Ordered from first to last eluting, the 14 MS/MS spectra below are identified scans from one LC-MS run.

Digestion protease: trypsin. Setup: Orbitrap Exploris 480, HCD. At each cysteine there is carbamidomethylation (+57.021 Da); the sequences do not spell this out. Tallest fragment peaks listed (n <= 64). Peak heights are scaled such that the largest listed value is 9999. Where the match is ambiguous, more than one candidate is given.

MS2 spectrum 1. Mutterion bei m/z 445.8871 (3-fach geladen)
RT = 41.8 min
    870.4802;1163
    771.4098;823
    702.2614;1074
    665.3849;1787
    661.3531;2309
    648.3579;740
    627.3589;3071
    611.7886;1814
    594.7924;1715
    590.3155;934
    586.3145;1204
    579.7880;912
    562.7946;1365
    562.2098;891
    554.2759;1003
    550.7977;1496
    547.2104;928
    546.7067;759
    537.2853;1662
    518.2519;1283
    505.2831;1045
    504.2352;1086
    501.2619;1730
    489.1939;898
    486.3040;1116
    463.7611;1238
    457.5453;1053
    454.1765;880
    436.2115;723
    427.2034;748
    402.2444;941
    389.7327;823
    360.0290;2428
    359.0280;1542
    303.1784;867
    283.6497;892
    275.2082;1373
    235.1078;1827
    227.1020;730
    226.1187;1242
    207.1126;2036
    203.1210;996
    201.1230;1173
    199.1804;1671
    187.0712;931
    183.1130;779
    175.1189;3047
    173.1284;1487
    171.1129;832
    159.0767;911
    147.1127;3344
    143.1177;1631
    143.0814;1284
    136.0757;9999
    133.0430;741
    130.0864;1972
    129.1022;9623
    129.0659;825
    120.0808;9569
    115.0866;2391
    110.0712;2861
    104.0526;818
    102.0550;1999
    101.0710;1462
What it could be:
* LDGM[+15.9949]EIAEADKK (high)
Order taken from the database: G3-E5, E8-D10
Fragment ions: imm. E (102.0550), imm. M (104.0526), y(1)-H2O (129.1022), y(1)-NH3 (130.0864), y(1) (147.1127), a(2) (201.1230), y(2) (275.2082), y(10)^2+ (554.2759), b(5) (562.2098), y(11)-CH4SO^2+ (579.7880), y(5) (590.3155), y(11)^2+ (611.7886), y(6) (661.3531)

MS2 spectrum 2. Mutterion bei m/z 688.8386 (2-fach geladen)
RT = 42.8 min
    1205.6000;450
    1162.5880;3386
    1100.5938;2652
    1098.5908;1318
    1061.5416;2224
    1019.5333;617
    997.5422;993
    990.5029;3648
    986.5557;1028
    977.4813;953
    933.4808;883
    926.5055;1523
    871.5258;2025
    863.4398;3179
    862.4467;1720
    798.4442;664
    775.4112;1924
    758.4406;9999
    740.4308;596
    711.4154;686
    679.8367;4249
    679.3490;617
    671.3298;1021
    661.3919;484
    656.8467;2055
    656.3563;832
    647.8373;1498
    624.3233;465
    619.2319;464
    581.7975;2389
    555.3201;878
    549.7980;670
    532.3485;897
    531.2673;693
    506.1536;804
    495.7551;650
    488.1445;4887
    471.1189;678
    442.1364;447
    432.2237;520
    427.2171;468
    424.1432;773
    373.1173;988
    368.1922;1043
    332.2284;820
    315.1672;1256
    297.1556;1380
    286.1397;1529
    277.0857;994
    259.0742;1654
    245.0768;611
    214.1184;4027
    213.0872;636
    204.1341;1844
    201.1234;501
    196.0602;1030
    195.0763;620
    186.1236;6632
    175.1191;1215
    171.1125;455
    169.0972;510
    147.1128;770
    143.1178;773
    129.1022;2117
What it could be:
* EM[+15.9949]NDLPESLKGK (very high)
Source protein: ATP synthase subunit alpha (atpA, A0A6N2U709) | Order taken from the database: S8-L9
Fragment ions: y(1)-H2O (129.1022), y(1) (147.1128), y(2)-H2O (186.1236), y(2) (204.1341), b(2)-CH4SO (213.0872), b(2)-H2O (259.0742), b(2) (277.0857), y(3) (332.2284), b(3)-H2O (373.1173), int(LPES) (427.2171), b(4)-H2O (488.1445), b(4) (506.1536), y(5) (532.3485), b(5) (619.2319), y(11)^2+ (624.3233), y(6) (661.3919), p-H2O^2+ (679.8367), y(7)-H2O (740.4308), y(7) (758.4406), y(8) (871.5258), y(9) (986.5557), y(10) (1100.5938)
Looks chimeric with: NVTAGASPM[+15.9949]DIKR (2+), giving y(1) (175.1191), b(2) (214.1184), b(3) (315.1672), y(6) (775.4112), y(7) (862.4467), y(8) (933.4808), y(9) (990.5029), y(10) (1061.5416), y(11) (1162.5880)

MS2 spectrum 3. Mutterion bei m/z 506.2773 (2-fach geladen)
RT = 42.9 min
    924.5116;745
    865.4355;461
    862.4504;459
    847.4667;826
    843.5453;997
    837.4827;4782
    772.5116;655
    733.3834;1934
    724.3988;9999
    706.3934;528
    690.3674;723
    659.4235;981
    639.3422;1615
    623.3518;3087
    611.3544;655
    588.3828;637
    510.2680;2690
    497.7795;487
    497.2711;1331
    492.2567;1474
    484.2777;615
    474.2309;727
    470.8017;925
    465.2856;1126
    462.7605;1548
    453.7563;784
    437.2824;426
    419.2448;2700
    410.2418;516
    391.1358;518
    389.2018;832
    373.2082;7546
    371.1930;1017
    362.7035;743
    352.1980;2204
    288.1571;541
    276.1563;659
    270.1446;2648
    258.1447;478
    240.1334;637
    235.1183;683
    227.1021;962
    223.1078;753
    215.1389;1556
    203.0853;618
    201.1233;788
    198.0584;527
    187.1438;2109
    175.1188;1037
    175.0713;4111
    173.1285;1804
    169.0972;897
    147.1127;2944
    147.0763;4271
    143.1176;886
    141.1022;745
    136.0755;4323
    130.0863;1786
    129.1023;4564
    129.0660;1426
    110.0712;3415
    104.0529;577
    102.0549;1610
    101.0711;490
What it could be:
* SLSTPHEIK (high)
Order taken from the database: P5-I8
Fragment ions: imm. E (102.0549), imm. H (110.0712), y(1)-H2O (129.1023), y(1)-NH3 (130.0863), y(1) (147.1127), a(2) (173.1285), b(2) (201.1233), b(3)-H2O (270.1446), b(3) (288.1571), y(6)^2+ (362.7035), b(4)-H2O (371.1930), b(4) (389.2018), y(8)-H2O^2+ (453.7563), y(8)^2+ (462.7605), p-H2O^2+ (497.2711), y(5) (623.3518), y(6)-H2O (706.3934), y(6) (724.3988), b(8) (865.4355), y(8) (924.5116)
Looks chimeric with: APALATAIKR (2+), giving b(2) (169.0972), y(1) (175.1188), b(3) (240.1334), y(5) (588.3828), y(6) (659.4235), y(8) (843.5453)

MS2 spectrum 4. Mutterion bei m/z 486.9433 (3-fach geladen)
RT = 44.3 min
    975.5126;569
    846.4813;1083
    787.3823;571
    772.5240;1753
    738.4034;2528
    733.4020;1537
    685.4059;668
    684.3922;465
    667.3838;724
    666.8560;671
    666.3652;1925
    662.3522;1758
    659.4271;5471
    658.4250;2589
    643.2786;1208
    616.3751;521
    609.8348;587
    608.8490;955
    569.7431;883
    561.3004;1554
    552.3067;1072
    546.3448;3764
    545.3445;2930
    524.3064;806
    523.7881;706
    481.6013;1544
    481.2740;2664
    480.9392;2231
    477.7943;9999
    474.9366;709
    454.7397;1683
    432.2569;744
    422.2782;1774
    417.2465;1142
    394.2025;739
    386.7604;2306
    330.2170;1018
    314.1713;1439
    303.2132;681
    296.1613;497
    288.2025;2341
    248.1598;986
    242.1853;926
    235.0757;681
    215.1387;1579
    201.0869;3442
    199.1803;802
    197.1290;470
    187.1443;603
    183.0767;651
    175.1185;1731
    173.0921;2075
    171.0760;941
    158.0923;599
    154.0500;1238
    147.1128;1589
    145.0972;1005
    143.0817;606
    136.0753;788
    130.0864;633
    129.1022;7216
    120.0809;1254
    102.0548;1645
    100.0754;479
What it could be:
* ELLKAELTEEKR (very high)
Order taken from the database: E1-L2, A5-E6
Fragment ions: a(1) (102.0548), y(1)-NH3 (158.0923), y(1) (175.1185), a(2) (215.1387), y(2) (303.2132), y(3) (432.2569), p-H2O^3+ (480.9392), p-H2O^3+ iso1 (481.2740), y(9)^2+ (552.3067), y(4) (561.3004), y(10)^2+ (608.8490), y(5) (662.3522), b(6) (684.3922), y(8) (975.5126)

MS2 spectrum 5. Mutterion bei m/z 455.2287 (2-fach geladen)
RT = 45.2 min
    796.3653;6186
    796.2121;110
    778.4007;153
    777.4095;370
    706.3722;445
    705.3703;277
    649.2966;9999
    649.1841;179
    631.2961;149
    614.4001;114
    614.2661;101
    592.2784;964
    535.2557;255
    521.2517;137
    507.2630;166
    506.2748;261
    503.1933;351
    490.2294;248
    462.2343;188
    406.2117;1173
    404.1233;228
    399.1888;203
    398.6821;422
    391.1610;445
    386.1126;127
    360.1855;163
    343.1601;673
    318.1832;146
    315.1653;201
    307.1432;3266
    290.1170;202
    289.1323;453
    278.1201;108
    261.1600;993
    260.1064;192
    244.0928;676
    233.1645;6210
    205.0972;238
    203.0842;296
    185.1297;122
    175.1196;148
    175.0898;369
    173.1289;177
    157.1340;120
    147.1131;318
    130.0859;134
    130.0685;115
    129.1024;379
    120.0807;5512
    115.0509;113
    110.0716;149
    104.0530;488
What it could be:
* IFGGEVCK (very high)
Source protein: Large ribosomal subunit protein bL27 (rpmA, A0A3E4KZW0) | Order taken from the database: none
Fragment ions: int(GG) (115.0509), imm. F (120.0807), y(1)-H2O (129.1024), y(1)-NH3 (130.0859), y(1) (147.1131), int(FG) (205.0972), a(2) (233.1645), int(GGE) (244.0928), int(VC) (260.1064), b(2) (261.1600), y(2)-H2O (289.1323), y(2)-NH3 (290.1170), y(2) (307.1432), b(3) (318.1832), int(GGEV) (343.1601), int(FGGE) (391.1610), y(7)^2+ (398.6821), y(3) (406.2117), y(4) (535.2557), y(5) (592.2784), y(6) (649.2966), y(7) (796.3653)

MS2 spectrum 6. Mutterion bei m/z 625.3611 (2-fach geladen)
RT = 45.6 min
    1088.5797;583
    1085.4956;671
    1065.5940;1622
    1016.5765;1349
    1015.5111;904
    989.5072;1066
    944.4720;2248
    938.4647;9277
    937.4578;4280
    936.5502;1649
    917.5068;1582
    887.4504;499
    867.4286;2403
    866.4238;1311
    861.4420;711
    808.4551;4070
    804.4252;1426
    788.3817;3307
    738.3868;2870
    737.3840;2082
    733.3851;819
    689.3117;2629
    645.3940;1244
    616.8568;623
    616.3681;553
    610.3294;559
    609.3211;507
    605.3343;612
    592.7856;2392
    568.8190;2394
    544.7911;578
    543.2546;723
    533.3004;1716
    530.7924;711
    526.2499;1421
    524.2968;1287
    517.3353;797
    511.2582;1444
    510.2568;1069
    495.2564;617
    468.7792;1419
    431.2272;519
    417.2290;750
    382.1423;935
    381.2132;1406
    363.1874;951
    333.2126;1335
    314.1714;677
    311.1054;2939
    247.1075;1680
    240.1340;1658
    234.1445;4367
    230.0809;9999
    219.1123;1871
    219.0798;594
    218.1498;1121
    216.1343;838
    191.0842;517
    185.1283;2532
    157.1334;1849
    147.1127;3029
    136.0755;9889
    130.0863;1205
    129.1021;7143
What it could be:
* LAEKYQALVSK (very high)
Order taken from the database: none
Fragment ions: y(1)-H2O (129.1021), y(1)-NH3 (130.0863), imm. Y (136.0755), y(1) (147.1127), a(2) (157.1334), b(2) (185.1283), y(2)-H2O (216.1343), y(2) (234.1445), b(3) (314.1714), y(3) (333.2126), y(8)^2+ (468.7792), y(5) (517.3353), y(9)-H2O^2+ (524.2968), y(9)^2+ (533.3004), y(10)^2+ (568.8190), b(5) (605.3343), y(6) (645.3940), b(6) (733.3851), b(7) (804.4252), y(7) (808.4551), b(8) (917.5068), y(8) (936.5502), b(9) (1016.5765), y(9) (1065.5940)
Looks chimeric with: YKKPTDGAAGVVYYTDK (3+), giving y(3) (363.1874), y(4) (526.2499), y(5) (689.3117), y(6) (788.3817), b(8) (861.4420), y(7) (887.4504), y(8) (944.4720), b(10) (989.5072), y(9) (1015.5111), b(11) (1088.5797)

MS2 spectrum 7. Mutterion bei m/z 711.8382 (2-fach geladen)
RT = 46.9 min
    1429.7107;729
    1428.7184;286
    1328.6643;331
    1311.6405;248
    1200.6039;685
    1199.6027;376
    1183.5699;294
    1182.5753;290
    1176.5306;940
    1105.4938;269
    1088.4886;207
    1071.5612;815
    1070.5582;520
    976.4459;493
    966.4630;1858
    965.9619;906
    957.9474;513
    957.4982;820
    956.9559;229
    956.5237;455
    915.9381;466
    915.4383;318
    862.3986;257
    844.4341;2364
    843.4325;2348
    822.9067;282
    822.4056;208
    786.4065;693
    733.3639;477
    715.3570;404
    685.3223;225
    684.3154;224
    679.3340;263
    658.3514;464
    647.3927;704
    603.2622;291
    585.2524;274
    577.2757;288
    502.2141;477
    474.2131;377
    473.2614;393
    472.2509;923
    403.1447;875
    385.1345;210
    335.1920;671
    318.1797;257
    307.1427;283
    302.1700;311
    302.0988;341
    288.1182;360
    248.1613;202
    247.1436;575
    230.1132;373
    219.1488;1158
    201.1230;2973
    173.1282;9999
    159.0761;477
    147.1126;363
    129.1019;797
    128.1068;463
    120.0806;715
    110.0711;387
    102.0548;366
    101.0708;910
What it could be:
* FVAENEGVNGVCK (high)
Order taken from the database: F1-V2, G7-V8, N9-V11
Fragment ions: imm. E (102.0548), imm. F (120.0806), y(1)-H2O (129.1019), y(1) (147.1126), a(2) (219.1488), b(2) (247.1436), y(2) (307.1427), b(3) (318.1797), y(5) (577.2757), y(7) (733.3639), y(8) (862.3986), y(9) (976.4459), y(10) (1105.4938), y(11) (1176.5306)
Looks chimeric with: TVTGEDVTQENLGGASVHSTK (3+), giving b(2) (201.1230), y(2) (248.1613), b(3) (302.1700), y(3) (335.1920), y(4) (472.2509), b(6) (603.2622), y(6) (658.3514), y(8) (786.4065), y(9) (843.4325), y(11) (1070.5582), y(12) (1199.6027)

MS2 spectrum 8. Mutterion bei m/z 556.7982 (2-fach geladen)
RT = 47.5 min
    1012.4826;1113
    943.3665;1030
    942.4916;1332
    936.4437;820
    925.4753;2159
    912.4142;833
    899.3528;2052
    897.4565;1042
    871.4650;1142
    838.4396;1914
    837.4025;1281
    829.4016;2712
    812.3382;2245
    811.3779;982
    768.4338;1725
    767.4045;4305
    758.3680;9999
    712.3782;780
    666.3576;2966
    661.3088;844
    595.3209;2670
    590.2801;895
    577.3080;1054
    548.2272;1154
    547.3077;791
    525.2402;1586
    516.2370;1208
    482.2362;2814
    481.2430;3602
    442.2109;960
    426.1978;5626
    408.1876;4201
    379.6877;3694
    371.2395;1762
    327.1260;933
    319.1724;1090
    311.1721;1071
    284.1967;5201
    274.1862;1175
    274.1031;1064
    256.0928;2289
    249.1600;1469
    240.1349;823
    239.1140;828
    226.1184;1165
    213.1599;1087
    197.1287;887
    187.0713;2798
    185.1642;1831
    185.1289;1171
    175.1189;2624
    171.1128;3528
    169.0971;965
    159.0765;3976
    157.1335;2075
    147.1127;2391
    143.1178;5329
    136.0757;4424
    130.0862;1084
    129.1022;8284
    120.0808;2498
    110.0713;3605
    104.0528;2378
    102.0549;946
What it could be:
* GILAPAADEQK (high)
Order taken from the database: G1-I2, A7-E9
Fragment ions: imm. E (102.0549), y(1)-H2O (129.1022), y(1)-NH3 (130.0862), a(2) (143.1178), y(1) (147.1127), b(2) (171.1128), int(APA) (240.1349), b(3) (284.1967), int(APAA) (311.1721), y(7)^2+ (379.6877), y(5) (590.2801), y(6) (661.3088), y(7) (758.3680), y(8) (829.4016), b(9) (838.4396), y(9) (942.4916)

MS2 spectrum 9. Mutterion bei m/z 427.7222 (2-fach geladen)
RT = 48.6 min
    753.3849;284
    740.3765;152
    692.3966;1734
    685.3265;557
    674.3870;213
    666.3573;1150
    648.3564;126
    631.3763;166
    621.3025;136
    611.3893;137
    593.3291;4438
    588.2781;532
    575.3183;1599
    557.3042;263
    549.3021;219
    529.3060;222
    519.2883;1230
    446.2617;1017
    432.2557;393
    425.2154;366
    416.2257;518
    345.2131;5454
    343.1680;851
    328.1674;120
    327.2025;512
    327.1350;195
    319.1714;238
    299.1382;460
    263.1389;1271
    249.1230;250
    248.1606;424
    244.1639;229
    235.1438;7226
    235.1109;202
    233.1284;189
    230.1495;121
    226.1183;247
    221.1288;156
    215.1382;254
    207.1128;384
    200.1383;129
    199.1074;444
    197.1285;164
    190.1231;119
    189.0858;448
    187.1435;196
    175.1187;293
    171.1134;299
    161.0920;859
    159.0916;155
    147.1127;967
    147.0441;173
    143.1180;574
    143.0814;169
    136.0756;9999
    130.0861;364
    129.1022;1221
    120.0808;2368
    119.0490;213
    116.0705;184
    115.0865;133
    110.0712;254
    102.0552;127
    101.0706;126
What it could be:
* TSFSLSGR (high)
Order taken from the database: S6-G7
Fragment ions: imm. F (120.0808), a(2) (161.0920), y(1) (175.1187), b(2) (189.0858), y(3) (319.1714), y(4) (432.2557), y(5) (519.2883), y(6) (666.3573), y(7) (753.3849)
Looks chimeric with: YVFTPTK (2+), giving y(1) (147.1127), y(2) (248.1606), b(2) (263.1389), y(3) (345.2131), y(4) (446.2617), y(5) (593.3291), y(6) (692.3966)

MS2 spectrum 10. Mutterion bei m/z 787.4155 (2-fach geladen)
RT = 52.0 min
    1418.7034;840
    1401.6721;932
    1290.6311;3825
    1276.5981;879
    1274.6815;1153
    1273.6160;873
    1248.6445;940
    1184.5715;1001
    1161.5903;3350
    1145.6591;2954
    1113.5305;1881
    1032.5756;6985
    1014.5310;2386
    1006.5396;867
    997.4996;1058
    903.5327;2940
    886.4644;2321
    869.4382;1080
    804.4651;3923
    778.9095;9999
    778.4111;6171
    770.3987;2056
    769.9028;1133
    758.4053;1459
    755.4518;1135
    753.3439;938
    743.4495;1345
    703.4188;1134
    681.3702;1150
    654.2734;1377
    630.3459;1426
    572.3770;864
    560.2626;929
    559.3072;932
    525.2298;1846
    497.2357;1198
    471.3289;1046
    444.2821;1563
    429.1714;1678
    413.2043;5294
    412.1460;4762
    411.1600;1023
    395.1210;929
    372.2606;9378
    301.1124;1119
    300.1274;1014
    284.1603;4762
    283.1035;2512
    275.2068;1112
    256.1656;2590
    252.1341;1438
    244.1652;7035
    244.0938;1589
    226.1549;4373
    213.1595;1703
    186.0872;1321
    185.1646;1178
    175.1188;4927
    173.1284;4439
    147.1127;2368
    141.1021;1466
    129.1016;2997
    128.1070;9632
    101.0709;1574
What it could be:
* QGNEIEVTMTVPKK (very high)
Order taken from the database: Q1-G2
Fragment ions: a(1) (101.0709), y(1)-H2O (129.1016), y(1) (147.1127), b(2) (186.0872), int(PK) (226.1549), int(NE) (244.0938), y(2) (275.2068), b(3)-NH3 (283.1035), b(3) (300.1274), int(GNE) (301.1124), y(3) (372.2606), b(4)-H2O (411.1600), b(4)-NH3 (412.1460), b(4) (429.1714), y(4) (471.3289), b(5)-NH3 (525.2298), y(5) (572.3770), b(6)-NH3 (654.2734), y(6) (703.4188), b(7)-NH3 (753.3439), p-H2O^2+ (778.4111), p-NH3^2+ (778.9095), y(7) (804.4651), y(8) (903.5327), y(9) (1032.5756), y(10) (1145.6591), b(11)-H2O (1184.5715)

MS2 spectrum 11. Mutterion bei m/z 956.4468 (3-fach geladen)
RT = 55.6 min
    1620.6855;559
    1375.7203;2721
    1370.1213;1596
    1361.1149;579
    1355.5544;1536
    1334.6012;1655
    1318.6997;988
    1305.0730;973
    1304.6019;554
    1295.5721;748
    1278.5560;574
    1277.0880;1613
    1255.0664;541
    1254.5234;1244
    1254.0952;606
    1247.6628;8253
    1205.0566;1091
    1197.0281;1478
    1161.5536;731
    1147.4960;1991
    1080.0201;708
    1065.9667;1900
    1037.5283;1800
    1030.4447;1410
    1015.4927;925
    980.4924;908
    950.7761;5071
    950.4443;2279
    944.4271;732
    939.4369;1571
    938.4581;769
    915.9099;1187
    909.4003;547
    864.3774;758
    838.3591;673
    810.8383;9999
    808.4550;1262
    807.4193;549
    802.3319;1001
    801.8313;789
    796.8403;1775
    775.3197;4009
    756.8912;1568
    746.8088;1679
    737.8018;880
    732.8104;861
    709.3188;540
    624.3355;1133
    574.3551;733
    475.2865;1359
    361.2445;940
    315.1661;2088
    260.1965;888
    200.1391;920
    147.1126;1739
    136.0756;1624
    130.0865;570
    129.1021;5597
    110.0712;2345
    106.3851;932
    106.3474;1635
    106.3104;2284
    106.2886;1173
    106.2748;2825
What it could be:
* KADGSSYEANCATHGAPLGGDAYVNTIK (very high)
Order taken from the database: G4-S5, N10-A12, P17-L18, G20-D21
Fragment ions: imm. H (110.0712), y(1)-H2O (129.1021), y(1)-NH3 (130.0865), imm. Y (136.0756), y(1) (147.1126), b(2) (200.1391), y(2) (260.1965), b(3) (315.1661), y(3) (361.2445), y(4) (475.2865), y(5) (574.3551), y(12)^2+ (624.3355), b(7) (709.3188), b(14)-H2O^2+ (737.8018), b(14)^2+ (746.8088), y(15)^2+ (756.8912), b(15)^2+ (775.3197), b(16)-H2O^2+ (801.8313), b(16)-NH3^2+ (802.3319), y(16)^2+ (807.4193), y(7) (808.4550), b(16)^2+ (810.8383), b(8) (838.3591), b(9) (909.4003), b(18)^2+ (915.9099), b(19)^2+ (944.4271), p-H2O^3+ (950.4443), p-NH3^3+ (950.7761), y(20)^2+ (1015.4927), b(21)^2+ (1030.4447), y(10) (1037.5283), b(22)^2+ (1065.9667), y(21)^2+ (1080.0201), b(23)^2+ (1147.4960), y(22)^2+ (1161.5536), b(24)^2+ (1197.0281), y(23)^2+ (1205.0566), y(12) (1247.6628), y(25)^2+ (1277.0880), b(26)-H2O^2+ (1295.5721), y(13) (1318.6997), y(26)^2+ (1334.6012), b(13) (1355.5544), b(27)^2+ (1361.1149), y(27)^2+ (1370.1213), y(14) (1375.7203), b(16) (1620.6855)

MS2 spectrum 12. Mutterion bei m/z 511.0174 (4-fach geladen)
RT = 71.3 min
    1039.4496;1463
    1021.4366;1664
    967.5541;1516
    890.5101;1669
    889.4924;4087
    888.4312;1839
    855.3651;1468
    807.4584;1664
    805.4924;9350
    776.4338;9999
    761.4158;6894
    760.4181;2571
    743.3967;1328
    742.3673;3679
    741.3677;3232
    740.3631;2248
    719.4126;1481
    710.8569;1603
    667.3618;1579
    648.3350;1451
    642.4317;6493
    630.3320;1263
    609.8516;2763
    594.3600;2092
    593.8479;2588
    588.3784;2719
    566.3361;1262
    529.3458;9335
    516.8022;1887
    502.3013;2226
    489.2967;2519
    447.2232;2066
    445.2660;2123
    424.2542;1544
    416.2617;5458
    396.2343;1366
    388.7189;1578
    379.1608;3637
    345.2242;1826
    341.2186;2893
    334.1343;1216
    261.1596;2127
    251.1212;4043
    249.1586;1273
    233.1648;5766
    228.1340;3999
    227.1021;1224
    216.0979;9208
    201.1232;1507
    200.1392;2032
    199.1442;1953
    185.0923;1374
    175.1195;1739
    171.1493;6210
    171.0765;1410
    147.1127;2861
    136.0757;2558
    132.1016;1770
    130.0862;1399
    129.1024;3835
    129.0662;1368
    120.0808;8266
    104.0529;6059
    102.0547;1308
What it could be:
* VVEHECTPSILGMVDKVK (very high)
Source protein: Large ribosomal subunit protein uL30 (rpmD, A0A139L2S0) | Order taken from the database: E3-T7, P8-S9, V14-V17
Fragment ions: imm. E (102.0547), imm. M (104.0529), y(1)-H2O (129.1024), y(1)-NH3 (130.0862), y(1) (147.1127), a(2) (171.1493), b(2) (199.1442), y(7)^2+ (388.7189), y(11)^3+ (396.2343), y(8)^2+ (445.2660), y(5) (588.3784), y(11)^2+ (593.8479), y(6) (719.4126), y(7) (776.4338), b(7) (855.3651), b(9)-H2O (1021.4366), b(9) (1039.4496)
Looks chimeric with: TNYLLAGLR (2+), giving y(1) (175.1195), b(2) (216.0979), y(3) (345.2242), b(3) (379.1608), y(4) (416.2617), y(5) (529.3458), y(6) (642.4317), y(7) (805.4924)

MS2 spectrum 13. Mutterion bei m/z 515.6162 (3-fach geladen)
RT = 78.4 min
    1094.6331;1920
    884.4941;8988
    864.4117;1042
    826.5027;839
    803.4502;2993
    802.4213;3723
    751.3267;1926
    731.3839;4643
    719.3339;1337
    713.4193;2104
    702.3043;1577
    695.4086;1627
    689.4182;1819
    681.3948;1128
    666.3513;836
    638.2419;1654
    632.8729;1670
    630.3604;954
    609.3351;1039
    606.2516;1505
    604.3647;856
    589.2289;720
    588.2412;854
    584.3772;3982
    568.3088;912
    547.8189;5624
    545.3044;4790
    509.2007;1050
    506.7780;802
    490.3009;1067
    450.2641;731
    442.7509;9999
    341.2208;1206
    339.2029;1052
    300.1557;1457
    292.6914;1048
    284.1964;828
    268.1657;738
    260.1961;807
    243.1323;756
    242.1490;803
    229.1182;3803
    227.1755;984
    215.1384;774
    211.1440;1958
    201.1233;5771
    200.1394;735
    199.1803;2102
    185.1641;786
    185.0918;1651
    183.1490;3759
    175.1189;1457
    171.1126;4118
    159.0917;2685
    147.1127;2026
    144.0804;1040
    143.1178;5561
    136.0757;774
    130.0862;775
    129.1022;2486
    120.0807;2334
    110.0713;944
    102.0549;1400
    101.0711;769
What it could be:
* QYEANIIEPLQVK (high)
Order taken from the database: Q1-N5, P9-V12
Fragment ions: a(1) (101.0711), imm. E (102.0549), y(1)-H2O (129.1022), y(1)-NH3 (130.0862), imm. Y (136.0757), y(1) (147.1127), y(5)^2+ (292.6914), y(5) (584.3772), b(5)-H2O (588.2412), b(5)-NH3 (589.2289), b(5) (606.2516), y(6)-H2O (695.4086), b(6)-NH3 (702.3043), y(6) (713.4193), b(6) (719.3339), y(7) (826.5027)
Looks chimeric with: DLAWGLAER (2+), giving y(1) (175.1189), b(2) (229.1182), b(3) (300.1557), y(5) (545.3044), y(6) (731.3839), y(7) (802.4213)

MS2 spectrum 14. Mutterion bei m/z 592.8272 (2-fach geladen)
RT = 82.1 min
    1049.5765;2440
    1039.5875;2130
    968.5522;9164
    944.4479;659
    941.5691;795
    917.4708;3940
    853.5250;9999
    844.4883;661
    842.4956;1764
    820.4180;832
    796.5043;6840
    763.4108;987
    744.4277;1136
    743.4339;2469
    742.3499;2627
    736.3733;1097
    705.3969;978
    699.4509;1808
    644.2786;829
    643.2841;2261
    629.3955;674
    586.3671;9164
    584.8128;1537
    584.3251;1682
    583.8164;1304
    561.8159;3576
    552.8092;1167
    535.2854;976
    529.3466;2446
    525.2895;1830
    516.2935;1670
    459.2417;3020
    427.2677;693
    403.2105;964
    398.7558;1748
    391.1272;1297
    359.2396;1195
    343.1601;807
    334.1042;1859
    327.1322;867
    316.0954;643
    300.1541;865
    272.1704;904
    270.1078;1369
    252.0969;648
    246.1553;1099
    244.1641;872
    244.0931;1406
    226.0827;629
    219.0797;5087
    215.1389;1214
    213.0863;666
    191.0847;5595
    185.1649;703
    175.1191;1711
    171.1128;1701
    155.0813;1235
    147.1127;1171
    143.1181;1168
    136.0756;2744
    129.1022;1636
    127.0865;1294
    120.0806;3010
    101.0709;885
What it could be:
* QDVVNILMPR (high)
Source protein: S-adenosylmethionine synthase (metK, A0A3E4L376) | Order taken from the database: Q1-D2, N5-I6
Fragment ions: a(1) (101.0709), y(1) (175.1191), b(2)-H2O (226.0827), b(2) (244.0931), y(2) (272.1704), b(3) (343.1601), y(3) (403.2105), y(4) (516.2935), p-H2O^2+ (583.8164), y(6) (743.4339), y(7) (842.4956), y(8) (941.5691)
Looks chimeric with: M[+15.9949]ADGPLGGLLAR (2+), giving b(2) (219.0797), y(2) (246.1553), b(3) (334.1042), y(3) (359.2396), b(4) (391.1272), y(5) (529.3466), y(6) (586.3671), y(7) (699.4509), y(8) (796.5043), y(9) (853.5250), y(10) (968.5522), y(11) (1039.5875)